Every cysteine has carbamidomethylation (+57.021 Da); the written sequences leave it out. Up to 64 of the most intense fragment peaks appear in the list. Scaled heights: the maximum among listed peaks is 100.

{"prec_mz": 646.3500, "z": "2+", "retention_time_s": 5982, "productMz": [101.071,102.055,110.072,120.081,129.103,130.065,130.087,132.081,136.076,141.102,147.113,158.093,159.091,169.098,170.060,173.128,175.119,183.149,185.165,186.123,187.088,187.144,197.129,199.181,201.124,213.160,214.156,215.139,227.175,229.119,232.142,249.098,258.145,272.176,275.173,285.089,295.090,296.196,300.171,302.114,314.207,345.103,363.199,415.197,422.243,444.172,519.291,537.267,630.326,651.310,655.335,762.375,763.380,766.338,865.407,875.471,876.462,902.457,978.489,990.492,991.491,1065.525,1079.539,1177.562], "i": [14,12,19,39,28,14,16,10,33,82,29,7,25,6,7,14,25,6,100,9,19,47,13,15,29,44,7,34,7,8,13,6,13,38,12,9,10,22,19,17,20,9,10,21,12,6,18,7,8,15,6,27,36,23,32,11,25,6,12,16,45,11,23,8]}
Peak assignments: y1 at 147.113; y2 at 275.173; y3 at 422.243; y4 at 537.267; y5 at 651.310; y6 at 766.338; y7 at 865.407; y8 at 978.489; y9 at 1079.539; b2 at 213.160; b3 at 314.207; y1-H2O at 129.103; y1-NH3 at 130.087; y2-NH3 at 258.145; b3-H2O at 296.196; a2 at 185.165; internal DND at 345.103; internal VDND at 444.172; Q immonium at 101.071; F immonium at 120.081
Candidate: LVTLVDNDFQK
Conf.: 99%
Modifications: none; Elemental formula: C58H94N14O19; Monoisotopic mass: 1290.6820 Da; Precursor error: +2.7 ppm; Intensity explained: 37%; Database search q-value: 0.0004; Taxon: Caenorhabditis elegans; Stretches of unproven order: L1-V2

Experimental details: Organisms in this study: Caenorhabditis elegans and Homo sapiens. The protein sample was treated with trypsin for digestion. Setup: Q Exactive HF, HCD.